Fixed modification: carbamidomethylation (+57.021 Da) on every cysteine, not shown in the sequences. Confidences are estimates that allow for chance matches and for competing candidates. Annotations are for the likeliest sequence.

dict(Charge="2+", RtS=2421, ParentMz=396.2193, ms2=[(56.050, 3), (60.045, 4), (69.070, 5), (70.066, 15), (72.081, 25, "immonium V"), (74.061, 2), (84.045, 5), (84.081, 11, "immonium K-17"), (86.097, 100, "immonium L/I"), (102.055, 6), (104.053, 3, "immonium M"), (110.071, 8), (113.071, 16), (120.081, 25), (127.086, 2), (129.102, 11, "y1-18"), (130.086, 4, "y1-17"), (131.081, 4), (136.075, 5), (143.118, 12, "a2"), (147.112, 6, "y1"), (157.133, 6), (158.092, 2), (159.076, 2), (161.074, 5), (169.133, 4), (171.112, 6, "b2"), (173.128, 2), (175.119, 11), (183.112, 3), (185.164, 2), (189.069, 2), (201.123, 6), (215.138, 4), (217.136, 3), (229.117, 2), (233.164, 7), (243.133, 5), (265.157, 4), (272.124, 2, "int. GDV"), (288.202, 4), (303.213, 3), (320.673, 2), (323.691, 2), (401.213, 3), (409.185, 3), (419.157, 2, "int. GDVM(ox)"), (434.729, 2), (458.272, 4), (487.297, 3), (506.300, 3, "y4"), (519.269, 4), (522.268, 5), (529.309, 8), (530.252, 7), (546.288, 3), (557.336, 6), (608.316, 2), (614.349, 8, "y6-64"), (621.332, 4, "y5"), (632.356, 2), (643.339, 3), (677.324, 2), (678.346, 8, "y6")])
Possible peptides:
* IGDVM(ox)LK | 98%
PTMs: oxidation on M5
Chemical formula: C34H62N8O11S
Calculated monoisotopic mass: 790.4259 Da
Precursor mass error: -2.3 ppm
Cleavages seen: 4 of 6
From protein: FERM, ARHGEF and pleckstrin domain-containing protein 1 (Farp1, F8VPU2)
Protein positions: 626-632
Measured neutral mass: 790.424 Da
Residues the ladder does not order: V4-L6

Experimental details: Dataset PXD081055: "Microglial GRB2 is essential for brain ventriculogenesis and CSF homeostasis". Sample origin: Mus musculus. The protease used was trypsin. The instrument in this experiment was Q Exactive Plus; ions were fragmented by HCD.